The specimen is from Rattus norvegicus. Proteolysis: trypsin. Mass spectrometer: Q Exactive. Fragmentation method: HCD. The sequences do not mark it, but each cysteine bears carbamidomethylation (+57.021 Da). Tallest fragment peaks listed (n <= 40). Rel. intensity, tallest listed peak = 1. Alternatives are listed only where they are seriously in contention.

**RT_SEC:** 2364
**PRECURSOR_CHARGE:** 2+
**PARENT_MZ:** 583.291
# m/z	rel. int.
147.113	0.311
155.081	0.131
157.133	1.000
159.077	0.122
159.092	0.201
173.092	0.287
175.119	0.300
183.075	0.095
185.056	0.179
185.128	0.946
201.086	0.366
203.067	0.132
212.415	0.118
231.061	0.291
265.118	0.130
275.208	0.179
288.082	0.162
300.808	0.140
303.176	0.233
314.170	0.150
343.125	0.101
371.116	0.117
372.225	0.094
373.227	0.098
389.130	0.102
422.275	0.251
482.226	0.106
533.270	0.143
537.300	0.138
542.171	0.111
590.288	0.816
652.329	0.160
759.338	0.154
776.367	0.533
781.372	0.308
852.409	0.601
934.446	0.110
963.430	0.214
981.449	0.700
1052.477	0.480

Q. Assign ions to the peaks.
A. y(1)+ +K = 147.113; y(2)+ +K = 275.208; y(3)+ +F = 422.275; y(4)+ +D = 537.300; y(5)+ +D = 652.329; y(6)+ +E = 781.372; y(7)+ +A = 852.409; y(8)+ +E = 981.449; y(9)+ +A = 1052.477; b(2)+ +LA = 185.128; b(3)+ +E = 314.170; y(8)-H2O+ = 963.430; y(8)-H2O++ = 482.226; a(2)+ = 157.133; internal AE-CO = 173.092; internal AE-H2O = 183.075; internal AE = 201.086

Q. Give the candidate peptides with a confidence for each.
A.
- LAEAEDDFKK, probability 99%
Apparently also in the isolation window: DDGTWGTEQR, charge 2, m/z 582.75; its peaks: y(1)+ = 175.119; b(2)+ = 231.061; b(3)+ = 288.082; y(2)+ = 303.176; b(4)+ = 389.130; y(4)+ = 533.270; y(5)+ = 590.288; y(6)+ = 776.367